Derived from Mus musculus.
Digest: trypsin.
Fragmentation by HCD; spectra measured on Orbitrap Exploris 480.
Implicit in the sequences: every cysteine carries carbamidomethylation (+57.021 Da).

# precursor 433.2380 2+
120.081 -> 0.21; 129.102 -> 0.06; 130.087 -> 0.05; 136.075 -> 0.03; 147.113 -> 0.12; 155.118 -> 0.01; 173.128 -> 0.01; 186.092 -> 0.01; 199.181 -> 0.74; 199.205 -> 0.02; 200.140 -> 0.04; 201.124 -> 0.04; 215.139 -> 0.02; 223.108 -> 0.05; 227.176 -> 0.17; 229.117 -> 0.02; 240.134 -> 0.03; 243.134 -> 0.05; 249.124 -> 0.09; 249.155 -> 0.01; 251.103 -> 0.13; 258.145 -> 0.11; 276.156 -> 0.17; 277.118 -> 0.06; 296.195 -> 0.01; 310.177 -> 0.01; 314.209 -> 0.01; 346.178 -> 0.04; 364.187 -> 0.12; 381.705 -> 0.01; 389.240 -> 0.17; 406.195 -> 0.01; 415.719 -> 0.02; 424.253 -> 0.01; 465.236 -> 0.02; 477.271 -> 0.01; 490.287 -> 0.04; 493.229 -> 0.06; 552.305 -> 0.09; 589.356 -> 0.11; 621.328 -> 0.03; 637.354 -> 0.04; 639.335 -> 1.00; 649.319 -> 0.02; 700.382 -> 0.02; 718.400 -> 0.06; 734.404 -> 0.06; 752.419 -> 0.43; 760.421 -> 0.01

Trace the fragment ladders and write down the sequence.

The precursor's neutral mass is 864.461 Da, given m/z 433.2380 and charge 2+.

y series, read from the C-terminus, starting from water plus a proton (19.018):
y1 147.113: +128.095 = K
y2 276.156: +129.043 = E
y3 389.240: +113.084 = L/I
y4 490.287: +101.047 = T
y5 589.356: +99.069 = V
y6 718.400: +129.044 = E
Last y -> MH+ (whole peptide): 147.07 = F

matched_peptide = FEVTLEK; calculated_mass = 864.459 Da. The steps do not tell L from I, so the letters chosen there are not shown by the ladders.

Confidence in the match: 0.99
Identified fragments:
| m/z | ion |
|---|---|
| 120.081 | imm(F) |
| 389.240 | y3 |
| 276.156 | y2 |
| 147.113 | y1 |
| 589.356 | y5 |
| 258.145 | y2-18 |
| 249.124 | a2 |
| 129.102 | y1-18 |
| 277.118 | b2 |
| 718.400 | y6 |
| 130.087 | y1-17 |
| 490.287 | y4 |
| 700.382 | y6-18 |
Probable second peptide in the scan: LLSYLEK (2+, m/z 433.26): b2 227.176, b3 314.209, b4 477.271, y4 552.305, y5 639.335, y6 752.419